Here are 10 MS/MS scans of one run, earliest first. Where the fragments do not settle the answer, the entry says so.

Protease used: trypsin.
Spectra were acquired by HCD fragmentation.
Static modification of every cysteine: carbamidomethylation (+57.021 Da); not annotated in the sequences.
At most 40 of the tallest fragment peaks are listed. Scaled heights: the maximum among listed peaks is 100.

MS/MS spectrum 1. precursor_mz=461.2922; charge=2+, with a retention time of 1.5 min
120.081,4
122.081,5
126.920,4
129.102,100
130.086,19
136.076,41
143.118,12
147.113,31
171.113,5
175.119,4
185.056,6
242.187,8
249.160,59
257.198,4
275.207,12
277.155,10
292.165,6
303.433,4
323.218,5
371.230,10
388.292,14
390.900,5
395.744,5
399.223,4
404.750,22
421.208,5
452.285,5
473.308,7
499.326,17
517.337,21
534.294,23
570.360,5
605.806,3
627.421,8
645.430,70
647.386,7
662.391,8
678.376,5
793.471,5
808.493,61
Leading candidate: IYKEIKK
Match confidence: 95%
Lower-ranked matches: n/a
Monoisotopic mass: 920.5695 Da
Bond coverage: 6 of 6
Order not shown by the fragments: none
What each peak is:
| m/z | ion |
|---|---|
| 129.102 | y1-H2O |
| 130.086 | y1-NH3 |
| 136.076 | Imm-Y |
| 147.113 | y1 |
| 242.187 | internal-IK |
| 249.160 | a2 |
| 257.198 | y2-H2O |
| 275.207 | y2 |
| 277.155 | b2 |
| 292.165 | internal-YK |
| 323.218 | y5++ |
| 371.230 | internal-KEI |
| 388.292 | y3 |
| 395.744 | y6-H2O++ |
| 404.750 | y6++ |
| 421.208 | internal-YKE |
| 452.285 | p-H2O++ |
| 499.326 | y4-H2O |
| 517.337 | y4 |
| 534.294 | b4 |
| 627.421 | y5-H2O |
| 645.430 | y5 |
| 808.493 | y6 |

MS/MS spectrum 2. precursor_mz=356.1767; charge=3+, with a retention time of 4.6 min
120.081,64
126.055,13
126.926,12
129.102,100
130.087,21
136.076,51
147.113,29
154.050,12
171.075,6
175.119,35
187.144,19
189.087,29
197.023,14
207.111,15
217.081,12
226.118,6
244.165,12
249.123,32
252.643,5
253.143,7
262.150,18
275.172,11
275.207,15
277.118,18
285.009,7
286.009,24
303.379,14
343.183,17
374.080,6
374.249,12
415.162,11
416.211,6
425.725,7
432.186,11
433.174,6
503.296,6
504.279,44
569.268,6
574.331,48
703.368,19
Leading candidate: SEFEAEAKR
Match confidence: 95%
Lower-ranked matches: n/a
Monoisotopic mass: 1065.5091 Da
Bond coverage: 6 of 8
Order not shown by the fragments: S1-E2, A7-K8
What each peak is:
| m/z | ion |
|---|---|
| 120.081 | Imm-F |
| 175.119 | y1 |
| 189.087 | a2 |
| 217.081 | b2 |
| 343.183 | y6-H2O++ |
| 374.249 | y3 |
| 425.725 | y7++ |
| 503.296 | y4 |
| 574.331 | y5 |
| 703.368 | y6 |

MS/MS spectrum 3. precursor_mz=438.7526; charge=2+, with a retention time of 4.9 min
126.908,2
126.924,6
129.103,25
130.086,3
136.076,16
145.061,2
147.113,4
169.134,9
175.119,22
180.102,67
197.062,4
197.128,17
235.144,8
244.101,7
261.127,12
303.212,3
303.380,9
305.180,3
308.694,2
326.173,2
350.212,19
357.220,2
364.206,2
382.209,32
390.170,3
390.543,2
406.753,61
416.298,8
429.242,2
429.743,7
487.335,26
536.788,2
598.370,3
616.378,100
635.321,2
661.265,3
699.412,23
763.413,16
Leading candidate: LM[+15.9949]EALKR
Match confidence: 98%
Lower-ranked matches: n/a
Monoisotopic mass: 875.4899 Da
Bond coverage: 6 of 6
Order not shown by the fragments: none
What each peak is:
| m/z | ion |
|---|---|
| 175.119 | y1 |
| 197.128 | b2-CH4SO |
| 261.127 | b2 |
| 303.212 | y2 |
| 308.694 | y5++ |
| 326.173 | b3-CH4SO |
| 350.212 | y6-CH4SO++ |
| 382.209 | y6++ |
| 390.170 | b3 |
| 406.753 | p-CH4SO++ |
| 416.298 | y3 |
| 429.743 | p-H2O++ |
| 487.335 | y4 |
| 598.370 | y5-H2O |
| 616.378 | y5 |
| 699.412 | y6-CH4SO |
| 763.413 | y6 |

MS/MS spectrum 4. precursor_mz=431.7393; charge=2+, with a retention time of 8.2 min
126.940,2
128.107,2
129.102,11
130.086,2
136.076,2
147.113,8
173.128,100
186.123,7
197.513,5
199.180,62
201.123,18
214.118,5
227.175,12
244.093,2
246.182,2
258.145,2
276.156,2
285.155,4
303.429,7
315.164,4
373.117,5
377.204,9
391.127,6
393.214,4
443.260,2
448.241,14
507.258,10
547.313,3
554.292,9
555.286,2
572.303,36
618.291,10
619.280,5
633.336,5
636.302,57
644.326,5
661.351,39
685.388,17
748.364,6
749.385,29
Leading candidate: IIENM[+15.9949]VK
Match confidence: 98%
Lower-ranked matches: n/a
Monoisotopic mass: 861.4630 Da
Bond coverage: 6 of 6
Order not shown by the fragments: none
What each peak is:
| m/z | ion |
|---|---|
| 129.102 | y1-H2O |
| 130.086 | y1-NH3 |
| 147.113 | y1 |
| 199.180 | a2 |
| 227.175 | b2 |
| 246.182 | y2 |
| 373.117 | internal-ENM[+15.9949]-H2O |
| 391.127 | internal-ENM[+15.9949] |
| 393.214 | y3 |
| 443.260 | y4-CH4SO |
| 507.258 | y4 |
| 572.303 | y5-CH4SO |
| 618.291 | y5-H2O |
| 619.280 | y5-NH3 |
| 636.302 | y5 |
| 685.388 | y6-CH4SO |
| 749.385 | y6 |

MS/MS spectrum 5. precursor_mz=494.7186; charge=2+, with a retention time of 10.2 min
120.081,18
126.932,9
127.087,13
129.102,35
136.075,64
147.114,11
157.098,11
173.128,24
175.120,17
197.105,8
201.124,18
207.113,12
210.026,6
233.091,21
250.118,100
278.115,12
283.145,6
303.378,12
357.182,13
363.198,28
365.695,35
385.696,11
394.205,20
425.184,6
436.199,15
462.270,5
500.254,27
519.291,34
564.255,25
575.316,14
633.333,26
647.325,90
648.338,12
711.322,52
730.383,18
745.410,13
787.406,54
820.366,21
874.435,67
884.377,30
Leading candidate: NYFQNM[+15.9949]R
Match confidence: 65%
Lower-ranked matches: n/a
What each peak is:
| m/z | ion |
|---|---|
| 120.081 | Imm-F |
| 136.075 | Imm-Y |
| 175.120 | y1 |
| 250.118 | a2 |
| 278.115 | b2 |
| 425.184 | b3 |
| 436.199 | y3 |
| 564.255 | y4 |
| 647.325 | y5-CH4SO |
| 711.322 | y5 |

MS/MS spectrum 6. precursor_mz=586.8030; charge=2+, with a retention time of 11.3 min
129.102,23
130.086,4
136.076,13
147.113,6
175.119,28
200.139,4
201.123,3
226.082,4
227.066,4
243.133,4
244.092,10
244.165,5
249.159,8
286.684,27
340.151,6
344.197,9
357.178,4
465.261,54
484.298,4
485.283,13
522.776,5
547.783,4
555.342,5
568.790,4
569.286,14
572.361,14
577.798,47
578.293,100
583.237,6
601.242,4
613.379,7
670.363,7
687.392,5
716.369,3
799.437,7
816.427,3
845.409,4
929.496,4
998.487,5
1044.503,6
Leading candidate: QDLEDAAVRR
Match confidence: 90%
Lower-ranked matches: n/a
Monoisotopic mass: 1171.5945 Da
Bond coverage: 6 of 9
Order not shown by the fragments: A6-R9
What each peak is:
| m/z | ion |
|---|---|
| 175.119 | y1 |
| 226.082 | b2-H2O |
| 227.066 | b2-NH3 |
| 243.133 | internal-LE |
| 244.092 | b2 |
| 286.684 | y5++ |
| 340.151 | b3-NH3 |
| 344.197 | y6++ |
| 357.178 | b3 |
| 465.261 | y8++ |
| 484.298 | y4-NH3 |
| 522.776 | y9++ |
| 555.342 | y5-NH3 |
| 572.361 | y5 |
| 577.798 | p-H2O++ |
| 578.293 | p-NH3++ |
| 583.237 | b5-H2O |
| 601.242 | b5 |
| 670.363 | y6-NH3 |
| 687.392 | y6 |
| 816.427 | y7 |
| 998.487 | b9 |

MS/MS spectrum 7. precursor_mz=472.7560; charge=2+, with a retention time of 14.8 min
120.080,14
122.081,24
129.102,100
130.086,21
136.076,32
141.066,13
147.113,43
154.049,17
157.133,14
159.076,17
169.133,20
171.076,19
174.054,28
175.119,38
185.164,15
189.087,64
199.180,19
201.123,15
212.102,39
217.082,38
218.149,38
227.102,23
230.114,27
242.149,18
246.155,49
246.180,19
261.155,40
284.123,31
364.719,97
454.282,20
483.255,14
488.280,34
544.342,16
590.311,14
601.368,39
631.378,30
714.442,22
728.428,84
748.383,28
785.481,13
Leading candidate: SEPSLNAVK
Match confidence: 90%
Lower-ranked matches: n/a
Monoisotopic mass: 943.4975 Da
Bond coverage: 5 of 8
Order not shown by the fragments: S1-E2, L5-A7
What each peak is:
| m/z | ion |
|---|---|
| 129.102 | y1-H2O |
| 130.086 | y1-NH3 |
| 147.113 | y1 |
| 189.087 | a2 |
| 217.082 | b2 |
| 246.180 | y2 |
| 364.719 | y7++ |
| 483.255 | internal-PSLNA |
| 544.342 | y5 |
| 631.378 | y6 |
| 728.428 | y7 |

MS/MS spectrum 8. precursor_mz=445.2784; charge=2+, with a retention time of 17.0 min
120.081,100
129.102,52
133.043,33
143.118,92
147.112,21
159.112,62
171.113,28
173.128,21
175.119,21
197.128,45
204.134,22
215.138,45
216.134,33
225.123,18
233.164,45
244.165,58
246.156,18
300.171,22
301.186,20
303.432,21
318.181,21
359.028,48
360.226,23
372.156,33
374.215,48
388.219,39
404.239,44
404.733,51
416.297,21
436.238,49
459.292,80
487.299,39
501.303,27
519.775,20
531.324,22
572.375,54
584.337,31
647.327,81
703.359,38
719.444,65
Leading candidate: GLFISKPK
Match confidence: 85%
Lower-ranked matches: n/a
Monoisotopic mass: 888.5433 Da
Bond coverage: 5 of 7
Order not shown by the fragments: G1-L2, S5-K6
What each peak is:
| m/z | ion |
|---|---|
| 120.081 | Imm-F |
| 129.102 | y1-H2O |
| 143.118 | a2 |
| 147.112 | y1 |
| 171.113 | b2 |
| 244.165 | y2 |
| 300.171 | b3-H2O |
| 318.181 | b3 |
| 360.226 | y6++ |
| 459.292 | y4 |
| 572.375 | y5 |
| 719.444 | y6 |

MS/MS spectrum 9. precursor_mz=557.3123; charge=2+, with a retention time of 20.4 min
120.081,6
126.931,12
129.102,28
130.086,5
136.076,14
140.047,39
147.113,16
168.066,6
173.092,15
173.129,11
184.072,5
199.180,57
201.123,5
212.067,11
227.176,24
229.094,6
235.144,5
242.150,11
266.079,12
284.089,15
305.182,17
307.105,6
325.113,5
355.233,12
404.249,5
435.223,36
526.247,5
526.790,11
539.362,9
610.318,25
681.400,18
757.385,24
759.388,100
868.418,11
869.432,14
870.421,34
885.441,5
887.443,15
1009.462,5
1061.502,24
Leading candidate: IIQPEEVASK
Match confidence: 90%
Lower-ranked matches: n/a
Monoisotopic mass: 1112.6077 Da
Bond coverage: 5 of 9
Order not shown by the fragments: P4-E6, A8-S9
What each peak is:
| m/z | ion |
|---|---|
| 129.102 | y1-H2O |
| 130.086 | y1-NH3 |
| 147.113 | y1 |
| 199.180 | a2 |
| 227.176 | b2 |
| 242.150 | internal-IQ |
| 305.182 | y3 |
| 355.233 | b3 |
| 404.249 | y4 |
| 435.223 | y8-H2O++ |
| 526.247 | internal-PEEVA |
| 759.388 | y7 |
| 869.432 | y8-H2O |
| 870.421 | y8-NH3 |
| 887.443 | y8 |

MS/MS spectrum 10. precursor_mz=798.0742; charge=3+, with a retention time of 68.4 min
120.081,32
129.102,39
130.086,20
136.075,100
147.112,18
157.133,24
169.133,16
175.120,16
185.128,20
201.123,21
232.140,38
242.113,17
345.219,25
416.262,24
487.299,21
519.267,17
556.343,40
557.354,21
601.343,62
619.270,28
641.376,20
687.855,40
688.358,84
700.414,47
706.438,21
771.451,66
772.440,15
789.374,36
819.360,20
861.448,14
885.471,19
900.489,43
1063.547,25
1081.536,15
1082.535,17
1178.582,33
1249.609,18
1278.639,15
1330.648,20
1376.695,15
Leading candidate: AIGSVDSKGVASAADYEAVNAALGR
Match confidence: 99%
Lower-ranked matches: n/a
Monoisotopic mass: 2391.2030 Da
Bond coverage: 13 of 24
Order not shown by the fragments: A1-I2, G3-A13
What each peak is:
| m/z | ion |
|---|---|
| 136.075 | Imm-Y |
| 157.133 | a2 |
| 175.120 | y1 |
| 185.128 | b2 |
| 232.140 | y2 |
| 345.219 | y3 |
| 416.262 | y4 |
| 487.299 | y5 |
| 601.343 | y6 |
| 700.414 | y7 |
| 771.451 | y8 |
| 900.489 | y9 |
| 1063.547 | y10 |
| 1178.582 | y11 |
| 1249.609 | y12 |